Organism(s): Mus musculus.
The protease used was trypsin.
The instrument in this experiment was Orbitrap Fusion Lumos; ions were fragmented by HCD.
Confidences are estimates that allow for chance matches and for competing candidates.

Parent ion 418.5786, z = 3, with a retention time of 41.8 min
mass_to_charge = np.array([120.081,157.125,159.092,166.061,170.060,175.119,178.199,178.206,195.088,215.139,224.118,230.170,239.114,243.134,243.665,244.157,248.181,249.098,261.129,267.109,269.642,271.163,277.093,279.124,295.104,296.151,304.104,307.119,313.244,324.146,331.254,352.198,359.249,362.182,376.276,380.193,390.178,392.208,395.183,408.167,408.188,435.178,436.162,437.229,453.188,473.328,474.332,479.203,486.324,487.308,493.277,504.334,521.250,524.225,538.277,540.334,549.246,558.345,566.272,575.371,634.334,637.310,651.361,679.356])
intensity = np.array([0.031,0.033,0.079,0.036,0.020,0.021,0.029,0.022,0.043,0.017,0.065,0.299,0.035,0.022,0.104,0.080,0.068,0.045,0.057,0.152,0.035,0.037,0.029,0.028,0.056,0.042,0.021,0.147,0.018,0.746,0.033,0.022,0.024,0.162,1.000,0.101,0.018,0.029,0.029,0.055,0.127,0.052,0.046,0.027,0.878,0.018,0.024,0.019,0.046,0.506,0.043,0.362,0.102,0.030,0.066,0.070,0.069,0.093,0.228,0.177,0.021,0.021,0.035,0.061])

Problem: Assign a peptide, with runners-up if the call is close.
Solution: {"WHELLAQK(+229.16)": "firm"}

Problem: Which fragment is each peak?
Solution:
ion	m/z
imm(W)	159.092
EL-28 internal	215.139
cleaved tag	230.170
HE-28 internal	239.114
EL internal	243.134
y2-17^2	244.157
HE-18 internal	249.098
HE internal	267.109
a2	296.151
b2	324.146
y1-17	359.249
HEL-18 internal	362.182
y1	376.276
HEL internal	380.193
b3-18	435.178
b3	453.188
y2-18	486.324
y2-17	487.308
HELL internal	493.277
y2	504.334
a4	538.277
y3-17	558.345
b4	566.272
y3	575.371
a5	651.361
b5	679.356

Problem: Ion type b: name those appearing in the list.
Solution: b2, b3, b4 and b5.

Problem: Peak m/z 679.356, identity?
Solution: The m/z 679.356 peak is b5, meaning the first 5 residues (WHELL), charge 1+.

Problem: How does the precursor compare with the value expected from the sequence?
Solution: The calculated value is m/z 418.5783, and the resulting error is +0.7 ppm.

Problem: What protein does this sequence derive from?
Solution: Acid ceramidase (Asah1, Q9WV54), residues 61 to 68.